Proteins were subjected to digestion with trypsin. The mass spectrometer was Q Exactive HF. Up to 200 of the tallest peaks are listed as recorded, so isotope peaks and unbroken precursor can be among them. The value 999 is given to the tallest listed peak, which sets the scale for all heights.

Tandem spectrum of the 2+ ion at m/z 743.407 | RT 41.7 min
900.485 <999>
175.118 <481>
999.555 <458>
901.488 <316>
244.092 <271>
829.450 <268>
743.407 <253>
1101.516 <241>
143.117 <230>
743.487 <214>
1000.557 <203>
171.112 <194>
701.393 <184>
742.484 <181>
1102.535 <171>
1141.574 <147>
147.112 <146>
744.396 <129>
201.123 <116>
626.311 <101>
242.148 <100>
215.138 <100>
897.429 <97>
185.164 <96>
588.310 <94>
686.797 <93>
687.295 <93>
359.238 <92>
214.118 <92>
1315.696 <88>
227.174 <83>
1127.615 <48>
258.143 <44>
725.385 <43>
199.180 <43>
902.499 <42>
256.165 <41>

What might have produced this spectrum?
#1 AVSTQVAQLNDALR - high, 99%

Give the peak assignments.
y8+ (900.485); y1+ (175.118); y9+ (999.555); y8+ 13C (901.488); y7+ (829.450); parent++ (743.407); a2+ (143.117); y9+ 13C (1000.557); b2+ (171.112); y6+ (701.393); internal QL (242.148); y5+ (588.310); y3+ (359.238); y12+ (1315.696); y10+ (1127.615); b3+ (258.143); y8+ 13C2 (902.499)